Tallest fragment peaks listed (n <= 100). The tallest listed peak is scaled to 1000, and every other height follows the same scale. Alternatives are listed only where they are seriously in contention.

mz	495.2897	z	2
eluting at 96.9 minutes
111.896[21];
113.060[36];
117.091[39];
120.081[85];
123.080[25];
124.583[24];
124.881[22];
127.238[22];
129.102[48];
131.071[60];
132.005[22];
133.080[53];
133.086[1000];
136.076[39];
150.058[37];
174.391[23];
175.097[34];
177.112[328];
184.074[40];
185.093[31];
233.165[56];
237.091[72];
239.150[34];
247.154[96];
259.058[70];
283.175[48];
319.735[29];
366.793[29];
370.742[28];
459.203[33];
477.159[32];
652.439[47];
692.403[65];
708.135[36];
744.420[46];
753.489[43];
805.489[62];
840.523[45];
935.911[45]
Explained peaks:
ion	m/z
y1	150.058
y2	237.091
y6	692.403
y7	805.489
b2	185.093
b6	652.439
b7	753.489
b8	840.523
Top hit: SPLKLLTSM (90%)
Modifications: none
Neutral mass: 988.565 Da

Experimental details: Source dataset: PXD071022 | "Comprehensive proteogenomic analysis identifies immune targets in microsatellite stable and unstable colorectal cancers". Biological source: Homo sapiens. Sample conditions: material: primary tumor tissue (colon); clinical group: mucinous adenocarcinoma; extract: HLA class I peptides (W6/32 immunoprecipitation). Measurement was carried out with no protease digestion. Spectrometer: Orbitrap Ascend.